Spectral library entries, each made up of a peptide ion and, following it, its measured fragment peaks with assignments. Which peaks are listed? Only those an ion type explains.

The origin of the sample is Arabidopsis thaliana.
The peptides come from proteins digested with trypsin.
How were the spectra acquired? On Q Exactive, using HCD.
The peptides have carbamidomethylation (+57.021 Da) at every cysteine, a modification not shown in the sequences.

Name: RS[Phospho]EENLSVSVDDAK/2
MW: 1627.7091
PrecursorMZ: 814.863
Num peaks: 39
200.1395 1 y2-18
218.1500 16 y2
324.1070 3 b2
333.1770 7 y3
430.1939 1 y4-18
448.2031 5 y4
515.2573 1 y10-18^2+
547.2731 2 y5
582.1914 2 b4
616.2942 1 y6-18
634.3042 8 y6
696.2327 2 b5
711.3476 1 b6-98
733.3713 1 y7
765.8737 100 precursor-98^2+
798.3723 1 b7-98
805.8566 4 precursor-18^2+
806.3527 6 precursor-17^2+
809.3159 4 b6
820.4070 4 y8
878.3429 2 b7-18
896.3459 1 b7
897.4457 2 b8-98
933.4936 1 y9
977.4105 4 b8-18
984.4785 2 b9-98
995.4175 3 b8
1047.5428 1 y10
1064.4377 2 b9-18
1163.5122 2 b10-18
1181.5295 1 b10
1198.5737 3 b11-98
1296.5461 3 b11
1305.6243 1 y12
1313.5985 7 b12-98
1384.6350 2 b13-98
1385.6298 3 b13-98 iso1
1411.5696 5 b12
1482.6204 2 b13
Estimated confidence: 0.99

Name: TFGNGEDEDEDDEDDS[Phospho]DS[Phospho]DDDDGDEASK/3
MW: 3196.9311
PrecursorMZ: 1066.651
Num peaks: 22
221.1286 100 a2
234.1445 91 y2
245.0755 25 internal ED
249.1230 22 b2
305.1818 83 y3
342.0919 19 internal DED-18
360.1025 20 internal DED
416.2132 25 y4-18
420.1872 24 b4
434.2242 66 y4
589.2289 16 b6-17
606.2698 62 y6
721.2971 49 y7
836.3266 38 y8
873.2372 24 y15^2+
946.2813 24 y17-98^2+
951.3548 28 y9
965.3478 27 b9
1209.4215 24 b11
1324.4454 24 b12
1435.4816 20 b13-18
1453.4963 23 b13
Estimated confidence: 0.99

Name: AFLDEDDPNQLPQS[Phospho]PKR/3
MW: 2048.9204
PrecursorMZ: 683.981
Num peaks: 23
175.1193 11 y1
191.1180 100 a2
219.1129 75 b2
332.1977 10 b3
347.7032 6 y6-98^2+
396.6919 15 y6^2+
400.2671 11 y3
573.8228 26 y10-98^2+
611.2787 10 y15^3+
622.8119 41 y10^2+
680.3196 8 y11^2+
694.4000 36 y6-98
737.8342 13 y12^2+
753.3687 7 y13-98^2+
792.3773 53 y6
793.8531 6 y13-17^2+
802.3613 13 y13^2+
810.8829 25 y14-98^2+
859.8723 46 y14^2+
867.4258 23 y15-98^2+
905.4679 9 y7
916.4152 42 y15^2+
1244.6132 6 y10
Estimated confidence: 0.99